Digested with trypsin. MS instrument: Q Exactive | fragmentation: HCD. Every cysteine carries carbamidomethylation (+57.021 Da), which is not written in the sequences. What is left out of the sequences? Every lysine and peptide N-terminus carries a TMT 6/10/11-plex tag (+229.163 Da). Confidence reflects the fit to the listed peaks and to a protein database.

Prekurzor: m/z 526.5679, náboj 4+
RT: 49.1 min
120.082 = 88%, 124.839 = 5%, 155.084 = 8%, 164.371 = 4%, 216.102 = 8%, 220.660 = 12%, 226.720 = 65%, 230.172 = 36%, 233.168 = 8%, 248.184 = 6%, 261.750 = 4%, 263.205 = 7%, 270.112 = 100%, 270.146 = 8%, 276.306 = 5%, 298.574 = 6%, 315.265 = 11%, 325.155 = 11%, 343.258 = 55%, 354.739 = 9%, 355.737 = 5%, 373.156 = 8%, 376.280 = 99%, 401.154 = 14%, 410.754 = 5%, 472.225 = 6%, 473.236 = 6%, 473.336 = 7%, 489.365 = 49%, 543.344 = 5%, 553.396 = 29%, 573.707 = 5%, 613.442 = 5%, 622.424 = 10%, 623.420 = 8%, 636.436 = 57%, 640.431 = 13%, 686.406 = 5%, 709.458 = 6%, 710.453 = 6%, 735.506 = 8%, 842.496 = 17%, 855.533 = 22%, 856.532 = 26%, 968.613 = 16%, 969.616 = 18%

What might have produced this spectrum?
- IPLSSQLPGDMVFIK (very high)

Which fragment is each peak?
270.112 internal PGD
376.280 y1
120.082 F immonium
636.436 y3
343.258 b1
489.365 y2
230.172 tag ion
553.396 b3
855.533 b6
969.616 b7 13C
968.613 b7
401.154 internal PGDM
640.431 b4
315.265 a1
622.424 b4-H2O
216.102 internal SQ
155.084 internal PG
735.506 y4
623.420 b4-H2O 13C
709.458 b5-H2O

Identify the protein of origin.
Photosystem II stability/assembly factor HCF136, chloroplastic (HCF136, O82660), residues 179 to 193; the same sequence is also encoded elsewhere (other genes: 2).

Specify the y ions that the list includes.
y1, y2, y3 and y4.

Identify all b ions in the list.
b1, b3, b4, b6 and b7.

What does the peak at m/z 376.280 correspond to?
Identity of m/z 376.280: y1 - the last residue (K), charge 1+.